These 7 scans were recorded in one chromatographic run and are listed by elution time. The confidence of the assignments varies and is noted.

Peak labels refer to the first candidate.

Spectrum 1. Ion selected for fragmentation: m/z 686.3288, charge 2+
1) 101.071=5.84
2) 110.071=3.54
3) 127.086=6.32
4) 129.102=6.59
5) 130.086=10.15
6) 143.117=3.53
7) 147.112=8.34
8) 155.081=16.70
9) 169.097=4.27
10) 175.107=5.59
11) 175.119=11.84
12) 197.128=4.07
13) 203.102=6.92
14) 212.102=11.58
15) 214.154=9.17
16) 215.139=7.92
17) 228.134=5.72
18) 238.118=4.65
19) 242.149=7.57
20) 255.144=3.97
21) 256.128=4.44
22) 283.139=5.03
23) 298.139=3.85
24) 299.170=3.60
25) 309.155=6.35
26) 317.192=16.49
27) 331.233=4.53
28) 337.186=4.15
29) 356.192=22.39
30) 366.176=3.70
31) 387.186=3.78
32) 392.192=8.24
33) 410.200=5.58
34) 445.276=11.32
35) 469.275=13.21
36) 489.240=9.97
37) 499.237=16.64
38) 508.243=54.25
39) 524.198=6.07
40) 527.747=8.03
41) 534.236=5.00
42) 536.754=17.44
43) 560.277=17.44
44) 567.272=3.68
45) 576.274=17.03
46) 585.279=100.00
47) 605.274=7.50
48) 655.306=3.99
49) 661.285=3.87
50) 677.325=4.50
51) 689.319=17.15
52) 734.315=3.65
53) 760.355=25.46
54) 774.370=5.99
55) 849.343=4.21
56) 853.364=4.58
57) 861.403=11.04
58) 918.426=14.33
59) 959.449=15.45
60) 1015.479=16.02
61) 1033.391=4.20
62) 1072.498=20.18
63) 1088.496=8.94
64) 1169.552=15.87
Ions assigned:
mz,ion
175.12,y1
317.19,y3
489.24,y5
560.28,y6
689.32,y7
760.36,y8
861.40,y9
918.43,y10
1015.48,y11
508.24,y11++
1072.50,y12
536.75,y12++
1169.55,y13
585.28,y13++
203.10,b2
499.24,y11-H2O++
527.75,y12-H2O++
576.27,y13-H2O++
175.11,a2
677.33,precursor-H2O++
127.09,internal PG-CO
155.08,internal PG
212.10,internal GPG
238.12,internal TPG-H2O
256.13,internal TPG
309.16,internal PGPG
410.20,internal PGPGT
Putative peptide: TTPGPGTAQ[+0.9840]AGDAAR [0.99]

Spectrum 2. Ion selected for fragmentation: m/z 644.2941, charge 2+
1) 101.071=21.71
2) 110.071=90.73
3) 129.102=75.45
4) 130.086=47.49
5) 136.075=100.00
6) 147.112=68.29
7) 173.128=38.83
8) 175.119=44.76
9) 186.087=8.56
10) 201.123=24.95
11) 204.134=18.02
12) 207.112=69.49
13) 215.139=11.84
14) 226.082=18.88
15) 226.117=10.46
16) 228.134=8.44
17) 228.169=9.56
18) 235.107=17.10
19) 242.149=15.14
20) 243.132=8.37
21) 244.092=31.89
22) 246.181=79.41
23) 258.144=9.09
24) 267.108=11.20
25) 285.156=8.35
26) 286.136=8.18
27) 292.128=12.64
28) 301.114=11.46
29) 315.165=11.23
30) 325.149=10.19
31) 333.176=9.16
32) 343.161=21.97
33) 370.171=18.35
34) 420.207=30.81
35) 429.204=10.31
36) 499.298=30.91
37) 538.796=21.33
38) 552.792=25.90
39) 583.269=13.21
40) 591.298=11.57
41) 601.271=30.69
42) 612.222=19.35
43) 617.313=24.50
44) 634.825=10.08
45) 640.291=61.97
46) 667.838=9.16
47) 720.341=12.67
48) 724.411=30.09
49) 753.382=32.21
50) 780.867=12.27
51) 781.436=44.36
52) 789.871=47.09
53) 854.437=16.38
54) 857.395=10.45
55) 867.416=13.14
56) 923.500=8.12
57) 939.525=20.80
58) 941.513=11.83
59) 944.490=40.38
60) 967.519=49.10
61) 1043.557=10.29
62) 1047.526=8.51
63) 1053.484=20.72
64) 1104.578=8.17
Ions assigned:
mz,ion
147.11,y1
333.18,y2
420.21,y3
583.27,y4
640.29,y5
753.38,y6
867.42,y7
1053.48,y9
235.11,b2
292.13,b3
129.10,y1-H2O
130.09,y1-NH3
315.17,y2-H2O
207.11,a2
285.16,internal NIG
301.11,internal GEN
136.08,Imm-Y
Putative peptide: AYGENIGYSE[+57.0215]K [0.75] / something else [0.25]

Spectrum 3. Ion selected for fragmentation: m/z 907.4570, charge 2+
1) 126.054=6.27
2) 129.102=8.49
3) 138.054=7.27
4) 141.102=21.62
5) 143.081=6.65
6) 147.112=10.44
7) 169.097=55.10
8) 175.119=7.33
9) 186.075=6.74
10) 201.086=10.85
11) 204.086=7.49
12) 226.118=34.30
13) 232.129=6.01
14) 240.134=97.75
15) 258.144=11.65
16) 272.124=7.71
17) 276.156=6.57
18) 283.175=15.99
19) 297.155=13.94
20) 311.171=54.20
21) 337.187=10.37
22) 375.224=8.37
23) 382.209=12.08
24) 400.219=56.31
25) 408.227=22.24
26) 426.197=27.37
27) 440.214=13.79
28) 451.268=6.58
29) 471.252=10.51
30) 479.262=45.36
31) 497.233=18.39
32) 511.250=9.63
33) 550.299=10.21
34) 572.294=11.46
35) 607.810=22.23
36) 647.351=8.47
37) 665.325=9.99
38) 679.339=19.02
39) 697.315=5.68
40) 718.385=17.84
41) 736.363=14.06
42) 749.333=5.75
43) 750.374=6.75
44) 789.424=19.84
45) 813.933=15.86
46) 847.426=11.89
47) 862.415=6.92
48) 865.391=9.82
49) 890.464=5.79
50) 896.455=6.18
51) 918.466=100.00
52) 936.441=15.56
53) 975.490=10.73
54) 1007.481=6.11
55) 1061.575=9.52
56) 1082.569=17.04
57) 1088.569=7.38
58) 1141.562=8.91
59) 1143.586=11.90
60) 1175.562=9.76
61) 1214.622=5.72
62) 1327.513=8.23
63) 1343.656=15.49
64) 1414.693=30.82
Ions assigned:
mz,ion
232.13,y3
400.22,y5
471.25,y6
169.10,b2
240.13,b3
337.19,b4
408.23,b5
479.26,b6
647.35,b8
718.39,b9
789.42,b10
918.47,b11
1143.59,b13
1214.62,b14
1343.66,b15
1414.69,b16
143.08,y2-H2O
1007.48,y11-H2O
141.10,a2
451.27,a6
201.09,internal AE
226.12,internal PQ
272.12,internal AAE
297.16,internal PQA
311.17,internal APAA
426.20,internal AEPQ
440.21,internal PAAAE
497.23,internal PQAEA
Putative peptide: APAPAAPAAAEPQAEAPAAAA [0.99]

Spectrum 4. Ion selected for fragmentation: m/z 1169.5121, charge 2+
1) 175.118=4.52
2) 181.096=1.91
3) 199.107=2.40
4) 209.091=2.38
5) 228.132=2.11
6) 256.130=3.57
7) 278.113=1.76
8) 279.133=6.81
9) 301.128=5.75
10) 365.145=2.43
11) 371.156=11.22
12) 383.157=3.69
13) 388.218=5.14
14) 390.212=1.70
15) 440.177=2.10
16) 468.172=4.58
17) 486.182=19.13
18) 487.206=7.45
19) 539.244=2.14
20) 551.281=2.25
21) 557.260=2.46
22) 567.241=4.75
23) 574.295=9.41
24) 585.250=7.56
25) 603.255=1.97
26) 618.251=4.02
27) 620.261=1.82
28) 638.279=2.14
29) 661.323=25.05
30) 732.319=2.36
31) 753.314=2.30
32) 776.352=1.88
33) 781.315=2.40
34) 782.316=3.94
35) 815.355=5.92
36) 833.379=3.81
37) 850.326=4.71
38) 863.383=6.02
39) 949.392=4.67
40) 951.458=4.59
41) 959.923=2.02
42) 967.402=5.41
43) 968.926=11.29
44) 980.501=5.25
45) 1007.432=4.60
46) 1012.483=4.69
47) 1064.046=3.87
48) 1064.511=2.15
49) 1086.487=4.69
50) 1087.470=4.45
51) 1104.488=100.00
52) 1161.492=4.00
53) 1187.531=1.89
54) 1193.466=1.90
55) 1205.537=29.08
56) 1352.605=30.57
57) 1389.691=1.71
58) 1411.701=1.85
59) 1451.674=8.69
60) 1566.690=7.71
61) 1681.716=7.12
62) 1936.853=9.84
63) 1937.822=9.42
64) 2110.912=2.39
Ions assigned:
mz,ion
175.12,y1
390.21,y3
574.30,y5
661.32,y6
776.35,y7
863.38,y8
1007.43,y10
1104.49,y11
1205.54,y12
1352.61,y13
1451.67,y14
1566.69,y15
1681.72,y16
1936.85,y19
968.93,y19++
2110.91,y21
1086.49,y11-H2O
1087.47,y11-NH3
1187.53,y12-H2O
959.92,y19-H2O++
209.09,b2-H2O
383.16,b4-H2O
638.28,b7-H2O
967.40,b10-H2O
199.11,a2
256.13,internal PGT
371.16,internal PGTD
486.18,internal PGTDD
585.25,internal PGTDDV
Putative peptide: EPSSPGTDDVFTPGSSDSPSSQR as its M+1 isotope [0.99]

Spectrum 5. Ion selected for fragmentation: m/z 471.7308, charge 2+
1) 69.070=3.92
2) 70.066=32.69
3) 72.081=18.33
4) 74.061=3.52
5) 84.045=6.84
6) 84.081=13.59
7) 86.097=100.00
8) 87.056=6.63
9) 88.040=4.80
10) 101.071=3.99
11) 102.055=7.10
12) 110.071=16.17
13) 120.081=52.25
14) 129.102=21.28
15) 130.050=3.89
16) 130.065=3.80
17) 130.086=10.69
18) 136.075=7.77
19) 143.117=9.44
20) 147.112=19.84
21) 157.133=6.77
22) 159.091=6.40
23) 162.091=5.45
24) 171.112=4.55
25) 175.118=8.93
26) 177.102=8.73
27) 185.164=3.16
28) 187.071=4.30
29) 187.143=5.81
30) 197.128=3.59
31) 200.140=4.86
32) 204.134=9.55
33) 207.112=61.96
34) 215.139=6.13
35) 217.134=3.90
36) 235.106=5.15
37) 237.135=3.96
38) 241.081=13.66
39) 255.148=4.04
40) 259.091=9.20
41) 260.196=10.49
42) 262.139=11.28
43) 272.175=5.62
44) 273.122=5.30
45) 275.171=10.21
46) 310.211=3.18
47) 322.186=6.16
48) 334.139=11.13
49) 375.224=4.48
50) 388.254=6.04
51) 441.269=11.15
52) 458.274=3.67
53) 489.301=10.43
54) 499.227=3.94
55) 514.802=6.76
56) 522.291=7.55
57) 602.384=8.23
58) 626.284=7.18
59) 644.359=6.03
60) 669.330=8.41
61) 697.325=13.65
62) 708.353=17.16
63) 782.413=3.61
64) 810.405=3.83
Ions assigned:
mz,ion
147.11,y1
262.14,y2
375.22,y3
522.29,y4
708.35,y6
235.11,b2
129.10,y1-H2O
130.09,y1-NH3
207.11,a2
187.07,internal GE
334.14,internal FGE
84.05,Imm-E-H2O
84.08,Imm-K-NH3
86.10,Imm-L/I
88.04,Imm-D
102.06,Imm-E
120.08,Imm-F
Putative peptide: SFGEFIDK [0.80] / something else [0.20]

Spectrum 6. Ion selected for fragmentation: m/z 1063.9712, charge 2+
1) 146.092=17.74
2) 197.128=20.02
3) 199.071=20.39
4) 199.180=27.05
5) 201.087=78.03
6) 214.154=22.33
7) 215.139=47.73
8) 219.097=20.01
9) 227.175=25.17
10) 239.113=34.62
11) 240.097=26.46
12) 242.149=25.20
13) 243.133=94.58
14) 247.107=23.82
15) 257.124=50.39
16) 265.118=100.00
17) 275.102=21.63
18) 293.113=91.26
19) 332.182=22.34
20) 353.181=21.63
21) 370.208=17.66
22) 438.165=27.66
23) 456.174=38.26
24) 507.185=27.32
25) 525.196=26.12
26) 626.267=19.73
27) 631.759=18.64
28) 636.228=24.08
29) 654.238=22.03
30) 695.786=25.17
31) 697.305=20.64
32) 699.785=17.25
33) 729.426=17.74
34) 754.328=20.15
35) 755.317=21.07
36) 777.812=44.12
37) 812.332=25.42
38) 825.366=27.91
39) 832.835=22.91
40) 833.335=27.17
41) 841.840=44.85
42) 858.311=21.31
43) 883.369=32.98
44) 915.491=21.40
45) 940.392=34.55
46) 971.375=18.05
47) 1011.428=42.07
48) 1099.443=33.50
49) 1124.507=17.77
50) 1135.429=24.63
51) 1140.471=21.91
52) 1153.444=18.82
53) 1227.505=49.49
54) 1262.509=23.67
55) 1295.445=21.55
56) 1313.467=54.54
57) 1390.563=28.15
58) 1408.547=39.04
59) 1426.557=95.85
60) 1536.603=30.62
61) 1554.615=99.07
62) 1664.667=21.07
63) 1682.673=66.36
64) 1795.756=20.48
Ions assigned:
mz,ion
219.10,y2
332.18,y3
293.11,b2
456.17,b3
858.31,b7
1153.44,b10
1313.47,b11
1426.56,b12
1554.62,b13
777.81,b13++
1682.67,b14
841.84,b14++
1795.76,b15
201.09,y2-H2O
275.10,b2-H2O
438.17,b3-H2O
525.20,b4-H2O
654.24,b5-H2O
1135.43,b10-H2O
1408.55,b12-H2O
1536.60,b13-H2O
1664.67,b14-H2O
832.84,b14-H2O++
833.34,b14-NH3++
265.12,a2
199.18,internal IL-CO
214.15,internal IQ-CO
215.14,internal LE-CO
227.18,internal IL
242.15,internal IQ
243.13,internal LE
257.12,internal QQ
370.21,internal IQQ
Putative peptide: EYYSEADASHC[+57.0215]IQQILEA [0.99]

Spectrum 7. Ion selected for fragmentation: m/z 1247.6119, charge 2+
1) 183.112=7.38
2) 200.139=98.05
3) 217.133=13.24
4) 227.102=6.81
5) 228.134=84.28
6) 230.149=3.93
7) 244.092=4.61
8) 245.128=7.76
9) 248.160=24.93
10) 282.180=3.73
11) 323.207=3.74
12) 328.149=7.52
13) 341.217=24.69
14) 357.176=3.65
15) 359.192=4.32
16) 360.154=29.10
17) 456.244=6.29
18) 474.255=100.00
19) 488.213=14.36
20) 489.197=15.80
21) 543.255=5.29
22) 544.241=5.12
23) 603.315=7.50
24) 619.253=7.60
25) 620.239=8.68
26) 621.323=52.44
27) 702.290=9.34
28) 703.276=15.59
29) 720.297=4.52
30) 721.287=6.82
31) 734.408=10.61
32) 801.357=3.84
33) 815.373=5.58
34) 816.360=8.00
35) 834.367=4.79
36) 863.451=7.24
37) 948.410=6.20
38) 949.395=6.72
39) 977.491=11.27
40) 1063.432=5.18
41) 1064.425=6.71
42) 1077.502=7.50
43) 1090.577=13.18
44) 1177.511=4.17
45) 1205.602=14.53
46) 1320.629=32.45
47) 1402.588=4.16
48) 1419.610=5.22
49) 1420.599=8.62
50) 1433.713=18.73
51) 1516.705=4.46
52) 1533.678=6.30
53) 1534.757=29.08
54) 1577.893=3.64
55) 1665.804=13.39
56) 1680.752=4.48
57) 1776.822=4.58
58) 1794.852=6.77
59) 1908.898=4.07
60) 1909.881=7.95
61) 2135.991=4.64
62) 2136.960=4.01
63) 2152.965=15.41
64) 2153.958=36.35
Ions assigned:
mz,ion
248.16,y2
474.26,y4
621.32,y5
734.41,y6
863.45,y7
977.49,y8
1090.58,y9
1205.60,y10
1320.63,y11
1433.71,y12
1534.76,y13
1665.80,y14
1794.85,y15
1909.88,y16
1077.50,y18++
228.13,b2
341.22,b3
230.15,y2-H2O
359.19,y3-H2O
456.24,y4-H2O
1776.82,y15-H2O
2135.99,y18-H2O
2136.96,y18-NH3
323.21,b3-H2O
200.14,a2
217.13,internal PF-CO
227.10,internal PE
244.09,internal NE
245.13,internal PF
328.15,internal PET
357.18,internal LNE
360.15,internal PFD
489.20,internal PFDQ[+0.9840]
620.24,internal PFDQ[+0.9840]M
721.29,internal PFDQ[+0.9840]MT
Putative peptide: NIIPFDQ[+0.9840]MTIDDLNEIFPETK [0.98]

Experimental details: Source organism: Mus musculus. Sample details: genotype: wild type. Protease: trypsin. The fragmentation method was HCD, and the measurements were made on Q Exactive Plus.